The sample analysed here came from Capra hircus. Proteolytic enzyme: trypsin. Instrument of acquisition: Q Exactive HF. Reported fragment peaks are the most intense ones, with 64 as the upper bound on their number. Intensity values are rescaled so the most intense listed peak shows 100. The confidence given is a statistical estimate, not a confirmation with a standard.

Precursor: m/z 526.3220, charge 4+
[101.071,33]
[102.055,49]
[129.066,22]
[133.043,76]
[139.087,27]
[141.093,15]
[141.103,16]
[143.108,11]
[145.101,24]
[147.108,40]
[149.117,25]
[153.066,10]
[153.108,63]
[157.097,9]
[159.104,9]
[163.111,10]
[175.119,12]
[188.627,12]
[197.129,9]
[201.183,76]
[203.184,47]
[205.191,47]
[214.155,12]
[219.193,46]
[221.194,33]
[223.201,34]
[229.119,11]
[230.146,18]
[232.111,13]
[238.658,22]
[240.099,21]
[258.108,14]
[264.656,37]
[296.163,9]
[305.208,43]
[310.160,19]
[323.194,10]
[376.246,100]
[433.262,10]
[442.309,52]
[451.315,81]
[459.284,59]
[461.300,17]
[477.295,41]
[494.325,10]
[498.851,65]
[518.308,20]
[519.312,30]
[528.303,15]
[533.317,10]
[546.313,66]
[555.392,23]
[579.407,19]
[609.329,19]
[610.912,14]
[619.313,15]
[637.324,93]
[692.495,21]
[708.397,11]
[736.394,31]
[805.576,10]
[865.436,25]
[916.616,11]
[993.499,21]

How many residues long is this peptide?
A total of 10 residues.

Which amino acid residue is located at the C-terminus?
Residue: lysine (K).

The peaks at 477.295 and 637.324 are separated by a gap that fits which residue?
The spacing comes out at 160.029. That corresponds to cysteine (C) with carbamidomethylation, residue mass 160.031.

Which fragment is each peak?
101.071 Imm-Q | 102.055 Imm-E | 133.043 Imm-C(cam) | 305.208 intact tag | 376.246 b1 | 442.309 y2^2 | 451.315 y1 | 459.284 b2-18 | 477.295 b2 | 498.851 y3^2 | 555.392 y4^2 | 609.329 a3 | 610.912 y5-17^2 | 619.313 b3-18 | 637.324 b3 | 708.397 a4 | 736.394 b4 | 865.436 b5 | 993.499 b6

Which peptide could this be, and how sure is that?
{"[iTRAQ8plex]-ATC[Carbamidomethyl]VEQILK[iTRAQ8plex]K[iTRAQ8plex]": "firm, 99%"}

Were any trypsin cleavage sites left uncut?
1 in total, after K9.

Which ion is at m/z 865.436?
m/z 865.436 is assigned as b5, that is, the first 5 residues (ATCVE), charge 1+.